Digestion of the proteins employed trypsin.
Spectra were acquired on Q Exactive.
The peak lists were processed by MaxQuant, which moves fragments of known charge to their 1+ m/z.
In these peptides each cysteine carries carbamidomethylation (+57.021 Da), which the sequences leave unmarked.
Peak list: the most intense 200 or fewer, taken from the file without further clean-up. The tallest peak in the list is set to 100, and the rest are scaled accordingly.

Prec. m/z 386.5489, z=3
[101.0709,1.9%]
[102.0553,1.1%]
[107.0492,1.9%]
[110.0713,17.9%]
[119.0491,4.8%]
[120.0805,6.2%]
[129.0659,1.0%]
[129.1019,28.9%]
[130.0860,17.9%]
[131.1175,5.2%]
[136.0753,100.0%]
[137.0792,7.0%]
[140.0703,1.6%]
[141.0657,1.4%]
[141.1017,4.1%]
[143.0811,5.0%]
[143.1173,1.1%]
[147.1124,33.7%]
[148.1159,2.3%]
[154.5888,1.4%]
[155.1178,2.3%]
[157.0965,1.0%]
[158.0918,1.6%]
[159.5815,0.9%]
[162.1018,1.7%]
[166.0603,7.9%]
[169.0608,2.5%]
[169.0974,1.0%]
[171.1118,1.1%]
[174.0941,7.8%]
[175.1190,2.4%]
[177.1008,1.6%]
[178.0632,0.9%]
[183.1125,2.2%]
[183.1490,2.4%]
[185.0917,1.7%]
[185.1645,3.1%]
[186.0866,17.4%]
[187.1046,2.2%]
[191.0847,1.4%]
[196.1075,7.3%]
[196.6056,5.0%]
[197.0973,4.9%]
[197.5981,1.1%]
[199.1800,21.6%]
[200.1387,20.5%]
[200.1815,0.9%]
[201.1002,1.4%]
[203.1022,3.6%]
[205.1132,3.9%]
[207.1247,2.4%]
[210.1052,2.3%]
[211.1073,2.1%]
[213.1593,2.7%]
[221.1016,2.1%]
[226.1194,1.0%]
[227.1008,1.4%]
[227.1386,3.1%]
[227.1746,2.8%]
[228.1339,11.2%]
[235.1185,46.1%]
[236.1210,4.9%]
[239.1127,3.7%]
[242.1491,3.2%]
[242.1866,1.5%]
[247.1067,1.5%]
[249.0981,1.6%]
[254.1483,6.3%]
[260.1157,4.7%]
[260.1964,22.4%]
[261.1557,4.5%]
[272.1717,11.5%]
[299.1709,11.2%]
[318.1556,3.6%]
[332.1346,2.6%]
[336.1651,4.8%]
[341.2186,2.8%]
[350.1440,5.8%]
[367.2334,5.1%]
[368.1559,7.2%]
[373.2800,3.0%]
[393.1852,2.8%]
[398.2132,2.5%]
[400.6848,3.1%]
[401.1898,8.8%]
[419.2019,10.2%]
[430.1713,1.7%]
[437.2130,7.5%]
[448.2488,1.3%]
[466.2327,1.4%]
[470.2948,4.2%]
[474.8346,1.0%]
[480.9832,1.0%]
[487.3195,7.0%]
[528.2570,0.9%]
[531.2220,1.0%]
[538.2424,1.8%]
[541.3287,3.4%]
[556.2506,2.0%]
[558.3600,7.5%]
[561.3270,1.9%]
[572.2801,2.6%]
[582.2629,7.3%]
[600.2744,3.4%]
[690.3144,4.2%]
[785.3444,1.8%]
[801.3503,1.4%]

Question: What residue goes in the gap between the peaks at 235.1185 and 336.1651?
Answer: The observed gap, 101.0466, agrees with the residue mass of threonine (T), 101.0477.

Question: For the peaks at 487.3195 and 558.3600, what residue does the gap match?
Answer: The observed gap, 71.0405, agrees with the residue mass of alanine (A), 71.0371.

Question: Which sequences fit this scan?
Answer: PHTTYANIIK (confidence 99%)

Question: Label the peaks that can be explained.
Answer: 110.07 imm. H, 129.10 y1-18, 130.09 y1-17, 136.08 imm. Y, 137.08 imm. Y+i, 147.11 y1, 148.12 y1+i, 158.09 internal AN-28, 159.58 b3-18^2, 185.09 internal TT-18, 186.09 internal AN, 199.18 internal II-28, 200.14 internal NI-28, 200.18 internal II-28+i, 203.10 internal TT, 207.12 a2, 210.11 b4-18^2, 221.10 internal HT-18, 227.17 internal II, 228.13 internal NI, 235.12 b2, 236.12 b2+i, 239.11 internal HT, 242.19 y2-18, 260.20 y2, 299.17 internal ANI, 318.16 b3-18, 336.17 b3, 341.22 internal NII, 373.28 y3, 393.19 b7^2, 419.20 b4-18, 437.21 b4, 470.29 y4-17, 487.32 y4, 541.33 y5-17, 558.36 y5, 572.28 a5, 582.26 b5-18, 600.27 b5

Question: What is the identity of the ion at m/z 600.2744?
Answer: Ion b5 is the peak at m/z 600.2744: the first 5 residues (PHTTY), charge 1+.

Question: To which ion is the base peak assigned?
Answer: What appears at m/z 136.0753 is imm. Y, namely the immonium ion of tyrosine.

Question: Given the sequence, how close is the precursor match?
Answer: The m/z calculates to 386.5486, so the error is +0.7 ppm.

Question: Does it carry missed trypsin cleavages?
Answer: Count: 0.